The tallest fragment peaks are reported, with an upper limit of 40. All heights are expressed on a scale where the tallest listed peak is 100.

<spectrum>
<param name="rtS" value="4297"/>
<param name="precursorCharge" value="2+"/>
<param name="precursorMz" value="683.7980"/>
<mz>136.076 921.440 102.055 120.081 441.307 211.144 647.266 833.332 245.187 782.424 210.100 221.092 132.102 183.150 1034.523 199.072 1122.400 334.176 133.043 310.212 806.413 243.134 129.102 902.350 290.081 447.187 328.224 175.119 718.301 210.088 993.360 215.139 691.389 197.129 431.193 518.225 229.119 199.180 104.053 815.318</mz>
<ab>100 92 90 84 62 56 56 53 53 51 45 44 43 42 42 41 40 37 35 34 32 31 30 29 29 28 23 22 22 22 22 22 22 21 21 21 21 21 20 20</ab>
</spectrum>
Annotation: {"132.102": "y1+ +L", "245.187": "y2+ +L", "447.187": "b4+", "518.225": "b5+ +A", "647.266": "b6+ +E", "718.301": "b7+ +A", "833.332": "b8+ +D", "993.360": "b9+ +C[Carbamidomethyl]", "1122.400": "b10+ +E", "815.318": "b8-H2O+", "431.193": "internal-PFDA", "102.055": "imm E", "120.081": "imm F", "133.043": "imm C(cam)"}
Call: SPFDAEADC[Carbamidomethyl]ELL
Certainty: 99%
Competing matches: n/a
Mods: carbamidomethylation on C9; Chemical formula: C58H87N13O23S; Mass error: +4.1 ppm; Explained intensity: 37%; From protein: Annexin (LOC116308481, A0A6P8JAL5); Measured neutral mass: 1365.581 Da; Termini: one end was not made by the enzyme; Order not shown by the fragments: S1-D4

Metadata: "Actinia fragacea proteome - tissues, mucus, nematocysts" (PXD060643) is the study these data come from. The biological source of the sample is Actinia fragacea. Conditions of this sample: extract: SDT buffer protein extract, trypsin digest. Digestion protease: trypsin. The mass spectrometer used was Q Exactive HF, with HCD as the fragmentation method.